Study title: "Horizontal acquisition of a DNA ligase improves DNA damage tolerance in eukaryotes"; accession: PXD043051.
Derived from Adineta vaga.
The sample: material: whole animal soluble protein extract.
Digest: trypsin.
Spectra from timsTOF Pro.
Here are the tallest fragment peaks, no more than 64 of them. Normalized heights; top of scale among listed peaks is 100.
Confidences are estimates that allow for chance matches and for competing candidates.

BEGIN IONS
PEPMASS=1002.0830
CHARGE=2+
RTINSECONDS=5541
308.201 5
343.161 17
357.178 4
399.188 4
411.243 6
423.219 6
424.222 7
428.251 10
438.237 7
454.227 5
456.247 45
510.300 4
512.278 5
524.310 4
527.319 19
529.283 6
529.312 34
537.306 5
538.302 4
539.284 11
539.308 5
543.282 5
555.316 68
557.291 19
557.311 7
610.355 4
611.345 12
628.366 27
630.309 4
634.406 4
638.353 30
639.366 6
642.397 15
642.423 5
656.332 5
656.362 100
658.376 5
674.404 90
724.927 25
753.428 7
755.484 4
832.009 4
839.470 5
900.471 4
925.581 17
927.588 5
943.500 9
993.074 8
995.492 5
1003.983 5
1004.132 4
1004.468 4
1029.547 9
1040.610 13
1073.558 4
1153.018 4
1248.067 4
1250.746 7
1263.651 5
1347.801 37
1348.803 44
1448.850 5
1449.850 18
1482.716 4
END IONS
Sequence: GGVEIVTPPLDGLILPGVTR
Estimated confidence: 50%
Alternative assignments: GGVELVTPPLDGLILPGVTR - 50%
Precursor neutral mass: 2002.151 Da
Labelled peaks, taking the likeliest candidate:
ion	m/z
y5	529.312
y6	642.397
y7	755.484
y9	925.581
y10	1040.610
y12	1250.746
y13	1347.801
y13²⁺	674.404
y14	1448.850
y14²⁺	724.927
b4	343.161
b5	456.247
b6	555.316
b7	656.362
y5-NH3	512.278
b5-H2O	438.237
b6-H2O	537.306
b7-H2O	638.353
a5	428.251
a6	527.319
a7	628.366
p-H2O²⁺	993.074
y13 M+1	1348.803